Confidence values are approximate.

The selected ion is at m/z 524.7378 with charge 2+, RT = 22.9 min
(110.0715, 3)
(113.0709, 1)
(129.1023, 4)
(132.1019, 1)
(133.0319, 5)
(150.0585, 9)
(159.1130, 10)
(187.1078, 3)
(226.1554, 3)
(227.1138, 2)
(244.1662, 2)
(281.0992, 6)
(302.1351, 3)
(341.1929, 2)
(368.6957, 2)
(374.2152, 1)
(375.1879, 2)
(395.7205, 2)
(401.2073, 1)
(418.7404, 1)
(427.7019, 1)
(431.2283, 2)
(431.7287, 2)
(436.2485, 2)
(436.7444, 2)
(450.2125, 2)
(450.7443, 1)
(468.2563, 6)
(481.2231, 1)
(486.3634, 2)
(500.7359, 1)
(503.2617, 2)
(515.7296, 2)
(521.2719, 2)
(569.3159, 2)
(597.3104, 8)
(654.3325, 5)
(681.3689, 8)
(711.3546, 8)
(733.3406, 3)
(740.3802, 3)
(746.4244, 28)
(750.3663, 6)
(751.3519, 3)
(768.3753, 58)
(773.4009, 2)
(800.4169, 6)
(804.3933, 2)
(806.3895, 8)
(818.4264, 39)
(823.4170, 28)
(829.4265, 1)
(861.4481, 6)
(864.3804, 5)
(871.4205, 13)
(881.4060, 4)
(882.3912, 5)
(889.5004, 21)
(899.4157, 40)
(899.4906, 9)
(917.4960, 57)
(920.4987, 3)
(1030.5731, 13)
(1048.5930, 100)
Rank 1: SPRQQGGGMM (almost certain)
Modified residues: none
Formula: C40H69N15O14S2
Precursor mass error: +2.0 ppm
Matched intensity: 31%
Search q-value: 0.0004
Protein match: AT-rich interactive domain-containing protein 1B (ARID1B, Q8NFD5)
Location: 453-462
Organism: Homo sapiens
Observed mass: 1047.461 Da
Assigned peaks:
- 150.0585: y1
- 281.0992: y2
- 341.1929: b3
- 450.2125: b9++
- 481.2231: y9++
- 515.7296: parent-H2O++
- 569.3159: a5
- 597.3104: b5
- 654.3325: b6
- 711.3546: b7
- 740.3802: a8
- 750.3663: b8-H2O
- 751.3519: b8-NH3
- 768.3753: b8
- 864.3804: y8
- 871.4205: a9
- 881.4060: b9-H2O
- 882.3912: b9-NH3
- 899.4157: b9
Another precursor seems to contribute: SVDPKNYPK [z=2] - b2 187.1078, y2 244.1662, b3 302.1351, y4 521.2719, y6 746.4244, b7 804.3933, y7 861.4481

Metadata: Taxonomy: Homo sapiens. Sample conditions: material: primary tumor tissue (colon); clinical group: colorectal adenocarcinoma; extract: HLA class I peptides (W6/32 immunoprecipitation). No enzymatic digestion preceded the measurement of these peptides. Acquisition was done on Orbitrap Ascend.